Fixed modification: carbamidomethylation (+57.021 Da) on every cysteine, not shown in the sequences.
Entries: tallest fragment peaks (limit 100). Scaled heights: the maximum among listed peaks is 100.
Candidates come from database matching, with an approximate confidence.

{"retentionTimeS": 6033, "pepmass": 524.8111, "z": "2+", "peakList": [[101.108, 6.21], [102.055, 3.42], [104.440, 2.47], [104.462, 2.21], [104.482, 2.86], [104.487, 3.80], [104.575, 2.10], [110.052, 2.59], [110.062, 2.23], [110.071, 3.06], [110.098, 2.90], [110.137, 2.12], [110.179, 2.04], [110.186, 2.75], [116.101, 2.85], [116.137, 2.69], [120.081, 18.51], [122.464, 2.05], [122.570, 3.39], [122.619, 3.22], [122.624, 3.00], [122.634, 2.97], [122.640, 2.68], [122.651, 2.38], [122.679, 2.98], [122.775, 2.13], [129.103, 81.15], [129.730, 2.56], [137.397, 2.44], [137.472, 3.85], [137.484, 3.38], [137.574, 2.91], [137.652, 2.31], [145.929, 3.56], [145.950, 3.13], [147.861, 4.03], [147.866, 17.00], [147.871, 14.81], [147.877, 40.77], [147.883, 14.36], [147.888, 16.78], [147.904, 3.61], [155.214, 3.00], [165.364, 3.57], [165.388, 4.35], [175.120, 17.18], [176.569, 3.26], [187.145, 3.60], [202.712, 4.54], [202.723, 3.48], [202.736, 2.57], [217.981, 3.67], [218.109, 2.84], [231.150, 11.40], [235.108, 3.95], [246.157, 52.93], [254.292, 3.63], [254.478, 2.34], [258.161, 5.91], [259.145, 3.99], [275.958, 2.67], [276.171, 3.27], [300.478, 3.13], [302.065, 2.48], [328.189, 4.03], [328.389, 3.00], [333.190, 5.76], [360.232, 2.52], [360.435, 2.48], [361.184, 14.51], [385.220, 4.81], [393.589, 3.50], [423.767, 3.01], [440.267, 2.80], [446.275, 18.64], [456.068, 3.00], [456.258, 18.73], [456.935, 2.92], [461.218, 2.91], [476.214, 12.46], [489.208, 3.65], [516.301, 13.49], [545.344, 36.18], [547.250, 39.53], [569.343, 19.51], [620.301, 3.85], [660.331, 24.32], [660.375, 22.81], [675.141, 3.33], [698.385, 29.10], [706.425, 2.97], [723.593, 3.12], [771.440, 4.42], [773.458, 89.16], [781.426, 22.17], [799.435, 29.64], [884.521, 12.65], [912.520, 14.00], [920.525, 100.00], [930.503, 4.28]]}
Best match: KFLDVLGTR (confidence 99%)
Error: -0.0 ppm
Species: Nitratidesulfovibrio vulgaris
Order not shown by the fragments: none
Marked peaks: 101.11 a1; 120.08 imm(F); 175.12 y1; 258.16 b2-H2O; 259.15 b2-NH3; 276.17 b2; 328.19 internal LDV; 333.19 y3; 446.28 y4; 516.30 precursor-NH3++; 545.34 y5; 660.38 y6; 773.46 b7; 920.53 y8
Probably mixed in: RVEALETLLADDAR (3+), giving 246.16 y2; 361.18 y3; 385.22 b3; 456.26 b4; 476.21 y4; 547.25 y5; 569.34 b5; 660.33 y6; 698.39 b6; 799.44 b7; 912.52 b8

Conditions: Organism of origin: Nitratidesulfovibrio vulgaris str. Hildenborough. Sample conditions: strain: Hildenborough DSM 644; material: whole cell pellet; treatment: no sulfamethoxazole; dose: 0 µM; medium: hydrogen, acetate, sulfate; time: day 31, late stationary phase; extract: tryptic digest of crude extract. Enzyme: trypsin. Mass spectrometer: Orbitrap Fusion. Fragmentation method: HCD.